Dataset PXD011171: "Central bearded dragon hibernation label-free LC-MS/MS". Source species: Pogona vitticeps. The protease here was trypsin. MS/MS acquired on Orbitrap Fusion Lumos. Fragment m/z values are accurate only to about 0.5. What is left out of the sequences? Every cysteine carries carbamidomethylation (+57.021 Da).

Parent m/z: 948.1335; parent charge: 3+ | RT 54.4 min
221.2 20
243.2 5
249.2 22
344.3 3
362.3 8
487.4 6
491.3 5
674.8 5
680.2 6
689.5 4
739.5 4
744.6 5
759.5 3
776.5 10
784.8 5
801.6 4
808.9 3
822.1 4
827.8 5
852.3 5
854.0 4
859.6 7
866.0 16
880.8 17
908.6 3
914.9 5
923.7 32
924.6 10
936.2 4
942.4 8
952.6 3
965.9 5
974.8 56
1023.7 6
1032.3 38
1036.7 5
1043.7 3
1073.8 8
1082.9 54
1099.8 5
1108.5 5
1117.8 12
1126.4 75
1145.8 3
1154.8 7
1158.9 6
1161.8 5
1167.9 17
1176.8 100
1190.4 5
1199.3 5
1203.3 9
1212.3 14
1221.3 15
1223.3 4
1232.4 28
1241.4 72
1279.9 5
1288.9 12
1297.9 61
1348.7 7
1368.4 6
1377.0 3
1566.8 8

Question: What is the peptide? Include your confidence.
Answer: TFLETSTDTSGTNEWEKRLSTSPVR
Probability correct: 0.99

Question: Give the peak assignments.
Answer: 221.2 a2, 249.2 b2, 344.3 b3-H2O, 362.3 b3, 491.3 b4, 680.2 y11(2+), 744.6 y12(2+), 759.5 y7, 801.6 y13(2+), 880.8 y15(2+), 923.7 y16(2+), 942.4 parent-H2O(3+), 974.8 y17(2+), 1032.3 y18(2+), 1043.7 y9, 1073.8 y19-H2O(2+), 1082.9 y19(2+), 1126.4 y20(2+), 1154.8 y10-H2O, 1167.9 y21-H2O(2+), 1176.8 y21(2+), 1232.4 y22-H2O(2+), 1241.4 y22(2+), 1288.9 y23-H2O(2+), 1297.9 y23(2+)

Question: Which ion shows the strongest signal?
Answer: Assignment for m/z 1176.8: y21(2+), i.e. the last 21 residues (TSTDTSGTNEWEKRLSTSPVR), charge 2+.

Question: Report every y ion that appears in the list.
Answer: y7, y9, y11, y12, y13, y15, y16, y17, y18, y19, y20, y21, y22 and y23.